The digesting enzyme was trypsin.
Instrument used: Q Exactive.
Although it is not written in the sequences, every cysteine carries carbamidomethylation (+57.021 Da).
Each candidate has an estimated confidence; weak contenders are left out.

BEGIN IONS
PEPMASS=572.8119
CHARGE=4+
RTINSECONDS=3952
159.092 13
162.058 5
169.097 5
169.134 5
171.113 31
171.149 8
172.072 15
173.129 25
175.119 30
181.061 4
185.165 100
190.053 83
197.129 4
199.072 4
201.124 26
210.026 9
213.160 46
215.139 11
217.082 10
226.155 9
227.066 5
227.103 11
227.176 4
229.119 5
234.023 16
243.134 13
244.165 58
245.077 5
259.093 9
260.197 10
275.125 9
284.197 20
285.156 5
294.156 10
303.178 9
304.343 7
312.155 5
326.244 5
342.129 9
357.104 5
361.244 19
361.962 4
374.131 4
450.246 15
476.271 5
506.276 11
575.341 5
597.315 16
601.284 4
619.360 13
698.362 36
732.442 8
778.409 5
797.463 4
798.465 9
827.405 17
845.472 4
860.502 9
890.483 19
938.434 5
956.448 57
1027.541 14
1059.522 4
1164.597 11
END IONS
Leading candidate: LVAVNGDSIVGVHHSDIVDTIK
Confidence: highly likely
Not ruled out: nothing close
Formula: C100H166N28O33
Monoisotopic mass: 2287.2172 Da
Precursor error: +0.6 ppm
Backbone bonds with an ion: 9 of 21
Assignments:
260.197  y2
361.244  y3
476.271  y4
575.341  y5
890.483  y8
1027.541  y9
1164.597  y10
213.160  b2
284.197  b3
185.165  a2
285.156  internal-AVN
294.156  internal-GVH
374.131  internal-NGDS